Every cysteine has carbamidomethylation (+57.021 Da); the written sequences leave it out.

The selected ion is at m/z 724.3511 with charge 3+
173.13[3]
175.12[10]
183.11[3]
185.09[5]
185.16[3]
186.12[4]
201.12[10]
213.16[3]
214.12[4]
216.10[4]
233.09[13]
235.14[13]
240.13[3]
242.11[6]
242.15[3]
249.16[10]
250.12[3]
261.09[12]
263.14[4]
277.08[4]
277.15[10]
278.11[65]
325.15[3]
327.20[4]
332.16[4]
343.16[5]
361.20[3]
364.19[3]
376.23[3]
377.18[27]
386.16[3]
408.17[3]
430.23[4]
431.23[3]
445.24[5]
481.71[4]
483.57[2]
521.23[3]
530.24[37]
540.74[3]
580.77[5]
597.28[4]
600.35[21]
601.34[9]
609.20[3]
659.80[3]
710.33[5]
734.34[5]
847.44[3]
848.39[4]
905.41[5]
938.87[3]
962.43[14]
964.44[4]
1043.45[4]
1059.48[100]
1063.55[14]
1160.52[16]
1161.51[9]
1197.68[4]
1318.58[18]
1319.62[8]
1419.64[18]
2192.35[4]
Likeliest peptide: YNVLYVTGTTPGGNHCYVR (prob. 0.99)
Chemical formula: C96H143N27O29S
Mass error: +2.3 ppm
Matched intensity: 73%
Backbone bonds with an ion: 12 of 18
Protein: Large ribosomal subunit protein uL3m (MEDL_61899, A0A8S3V8X9)
Location: 294-312
Precursor neutral mass: 2170.031 Da
Stretches of unproven order: Y1-N2, L4-V6, G8-T9, C16-V18
Annotated peaks: [(1059.48, "y(9)"), (278.11, "b(2)"), (530.24, "y(9)^2"), (377.18, "b(3)"), (1318.58, "y(12)"), (1419.64, "y(13)"), (1160.52, "y(10)"), (962.43, "y(8)"), (235.14, "internal YV-CO"), (261.09, "b(2)-NH3"), (249.16, "internal LY-CO"), (277.15, "internal LY"), (201.12, "internal VT"), (175.12, "y(1)"), (710.33, "y(13)^2"), (734.34, "y(5)"), (905.41, "y(7)"), (580.77, "y(10)^2"), (186.12, "internal NV-CO"), (214.12, "internal NV"), (327.20, "internal NVL"), (481.71, "y(8)^2"), (263.14, "internal YV"), (597.28, "y(4)"), (848.39, "y(6)"), (250.12, "a(2)"), (659.80, "y(12)^2"), (183.11, "internal VT-H2O"), (185.16, "internal VL-CO"), (213.16, "internal VL"), (376.23, "internal VLY"), (364.19, "internal YVT"), (173.13, "internal VT-CO")]

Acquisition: The sample analysed here came from Mytilus edulis. Conditions of this sample: material: digestive gland mitochondria; extract: phosphoprotein enrichment; treatment: normoxic control. The digestion used trypsin. Measurements were performed with Q Exactive as the instrument.